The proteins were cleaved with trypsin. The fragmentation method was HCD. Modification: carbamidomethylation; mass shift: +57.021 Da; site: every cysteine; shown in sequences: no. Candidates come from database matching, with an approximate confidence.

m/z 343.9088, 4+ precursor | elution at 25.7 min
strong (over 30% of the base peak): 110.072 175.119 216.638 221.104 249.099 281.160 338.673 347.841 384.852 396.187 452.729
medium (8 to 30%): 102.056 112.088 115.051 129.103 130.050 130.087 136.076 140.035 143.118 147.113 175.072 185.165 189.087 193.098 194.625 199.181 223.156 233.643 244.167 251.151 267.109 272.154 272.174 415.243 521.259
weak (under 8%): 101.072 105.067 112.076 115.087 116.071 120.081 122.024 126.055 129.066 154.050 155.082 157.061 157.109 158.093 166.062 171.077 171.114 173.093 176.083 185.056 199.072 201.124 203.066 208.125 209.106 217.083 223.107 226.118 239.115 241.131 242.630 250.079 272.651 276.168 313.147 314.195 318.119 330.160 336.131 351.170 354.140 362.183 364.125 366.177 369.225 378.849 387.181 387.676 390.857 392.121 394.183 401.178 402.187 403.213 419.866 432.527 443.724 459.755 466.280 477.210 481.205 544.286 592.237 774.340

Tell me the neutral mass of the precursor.
That works out to 1371.606 Da: (m/z − 1.00728) × 4.

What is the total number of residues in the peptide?
The peptide has 11 residues.

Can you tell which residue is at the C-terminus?
R, arginine.

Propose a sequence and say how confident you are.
{"DSEHIDDETRR": "secure, 99%"}

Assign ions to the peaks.
102.056 → imm. E
110.072 → imm. H
112.088 → imm. R-NH3
157.109 → y1-H2O
158.093 → y1-NH3
175.072 → a2
175.119 → y1
185.056 → b2-H2O
189.087 → internal SE-CO
199.072 → internal SE-H2O
203.066 → b2
208.125 → y3-NH3^2+
216.638 → y3^2+
217.083 → internal SE
223.156 → internal HI-CO
226.118 → y5^3+
239.115 → internal EH-CO
249.099 → internal EH-H2O
251.151 → internal HI
267.109 → internal EH
272.154 → y4-H2O^2+
281.160 → y4^2+
314.195 → y2-NH3
330.160 → y5-NH3^2+
336.131 → internal SEH-H2O
338.673 → y5^2+
347.841 → y8^3+
354.140 → internal SEH
366.177 → internal HID
387.181 → y6-H2O^2+
387.676 → y6-NH3^2+
390.857 → y9^3+
396.187 → y6^2+
415.243 → y3-NH3
419.866 → y10^3+
443.724 → y7-H2O^2+
452.729 → y7^2+
481.205 → internal HIDD
521.259 → y8^2+
544.286 → y4-NH3
774.340 → y6-NH3

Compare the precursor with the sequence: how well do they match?
The m/z should be 343.9076 in theory, so the error is +3.4 ppm.